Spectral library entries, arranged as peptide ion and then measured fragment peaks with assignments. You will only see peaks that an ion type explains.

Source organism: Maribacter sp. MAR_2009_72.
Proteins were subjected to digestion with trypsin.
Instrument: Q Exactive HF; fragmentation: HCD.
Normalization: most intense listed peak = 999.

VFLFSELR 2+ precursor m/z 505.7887
72.081  382 immonium V
84.045  94 immonium E-H2O
86.097  999 immonium L/I
120.081  941 immonium F
175.119  134 y1
215.138  89 int EL-CO
219.149  489 a2
233.165  171 int FL-CO
243.133  45 int EL
247.144  260 b2
261.160  89 int FL
288.204  88 y2
651.347  275 y5
764.431  299 y6
Est. probability: 95%

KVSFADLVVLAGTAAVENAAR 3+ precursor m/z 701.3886
175.119  448 y1
207.112  260 int SF-CO
235.109  221 int SF
246.157  233 y2
431.241  291 y4
560.277  464 y5
659.346  699 y6
730.384  999 y7
761.421  358 b7
801.420  482 y8
860.488  844 b8
902.469  245 y9
941.476  266 y10-H2O
1012.515  333 y11-H2O
1030.528  432 y11
1072.645  217 b10
1125.597  204 y12-H2O
Est. probability: 99%

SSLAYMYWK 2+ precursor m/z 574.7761
84.081  114 immonium K-NH3
86.097  999 immonium L/I
104.053  48 immonium M
129.102  137 y1-H2O
130.086  61 y1-NH3
136.076  246 immonium Y
147.076  139 a2
147.113  128 y1
157.134  111 int LA-CO
159.092  51 immonium W
173.129  73 int SL-CO
175.072  114 b2
185.128  94 int LA
201.124  61 int SL
235.107  54 int AY
270.145  193 b3-H2O
288.154  63 b3
295.111  62 int YM
333.192  220 y2
348.193  53 int LAY
366.148  75 int AYM
496.256  120 y3
790.359  171 y5
861.395  187 y6
Est. probability: 99%